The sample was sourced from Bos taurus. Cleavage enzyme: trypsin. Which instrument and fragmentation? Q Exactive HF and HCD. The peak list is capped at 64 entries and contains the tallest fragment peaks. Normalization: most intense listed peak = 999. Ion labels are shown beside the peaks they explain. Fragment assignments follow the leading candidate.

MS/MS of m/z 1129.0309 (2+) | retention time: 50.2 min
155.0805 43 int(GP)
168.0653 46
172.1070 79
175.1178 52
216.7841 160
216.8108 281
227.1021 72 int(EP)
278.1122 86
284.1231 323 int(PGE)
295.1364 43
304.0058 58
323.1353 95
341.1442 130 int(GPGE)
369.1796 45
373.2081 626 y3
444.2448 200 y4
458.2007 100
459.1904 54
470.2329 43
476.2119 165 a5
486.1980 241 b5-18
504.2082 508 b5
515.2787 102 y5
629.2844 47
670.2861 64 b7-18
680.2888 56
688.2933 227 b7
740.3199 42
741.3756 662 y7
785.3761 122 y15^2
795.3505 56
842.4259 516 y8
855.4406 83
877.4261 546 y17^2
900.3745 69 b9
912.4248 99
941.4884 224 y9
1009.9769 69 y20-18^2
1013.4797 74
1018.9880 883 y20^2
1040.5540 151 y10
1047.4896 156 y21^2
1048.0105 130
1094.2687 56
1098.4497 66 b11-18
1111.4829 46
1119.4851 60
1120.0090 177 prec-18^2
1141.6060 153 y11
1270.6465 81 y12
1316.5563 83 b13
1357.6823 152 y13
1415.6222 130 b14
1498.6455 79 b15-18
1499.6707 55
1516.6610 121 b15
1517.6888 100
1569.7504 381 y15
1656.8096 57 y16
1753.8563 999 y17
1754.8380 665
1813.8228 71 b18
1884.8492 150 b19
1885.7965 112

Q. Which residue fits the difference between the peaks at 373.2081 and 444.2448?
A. Gap 71.0367: alanine (A), residue mass 71.0371.

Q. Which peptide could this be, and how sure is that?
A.
- YGPGEPSPDSETVVTPEAAPEK - 99%

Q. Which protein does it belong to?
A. Neural cell adhesion molecule L1 (L1CAM, A0A3Q1MLS9), residues 833 to 854.

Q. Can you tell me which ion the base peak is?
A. The peak at m/z 1753.8563 belongs to y17, i.e. the last 17 residues (PSPDSETVVTPEAAPEK), charge 1+.

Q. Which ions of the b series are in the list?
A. b5, b7, b9, b13, b14, b15, b18 and b19.